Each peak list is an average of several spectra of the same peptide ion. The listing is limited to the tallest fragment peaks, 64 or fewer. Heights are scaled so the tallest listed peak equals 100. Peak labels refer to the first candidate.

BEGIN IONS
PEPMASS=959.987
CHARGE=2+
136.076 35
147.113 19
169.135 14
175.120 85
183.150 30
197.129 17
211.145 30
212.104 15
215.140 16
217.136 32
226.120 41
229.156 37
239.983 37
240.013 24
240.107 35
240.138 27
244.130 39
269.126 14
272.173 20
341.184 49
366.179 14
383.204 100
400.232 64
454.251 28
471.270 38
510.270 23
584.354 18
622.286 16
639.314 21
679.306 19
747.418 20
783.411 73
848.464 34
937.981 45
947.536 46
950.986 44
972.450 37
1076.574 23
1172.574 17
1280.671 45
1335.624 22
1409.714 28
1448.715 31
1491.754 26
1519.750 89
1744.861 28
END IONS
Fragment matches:
- y1, 175.120
- y3, 400.232
- y4, 471.270
- y5, 584.354
- y6, 747.418
- y7, 848.464
- y8, 947.536
- y9, 1076.574
- y11, 1280.671
- y12, 1409.714
- y13^2+, 783.411
- b4, 510.270
- b5, 639.314
- b8, 972.450
- b10, 1172.574
- b11, 1335.624
- b12, 1448.715
- b13, 1519.750
- b15, 1744.861
- y3-NH3, 383.204
- b5-NH3, 622.286
- b6-NH3, 679.306
- a2, 197.129
- a13, 1491.754
- parent-H2O^2+, 950.986
- internal-PQ, 226.120
- immonium Y, 136.076
Putative peptide: Q[Gln->pyro-Glu]LEREGFEVTYLAPQR
Estimated probability: 0.99
Formula: C86H131N23O27
Backbone bonds with an ion: 11 of 15
Protein match: Cysteine desulfurase IscS (iscS, P0A6B7)
Residues: 113-128
Residues the ladder does not order: Q1-E3, G6-F7, P14-Q15

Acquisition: The specimen is from Escherichia coli. Dissociation method: HCD.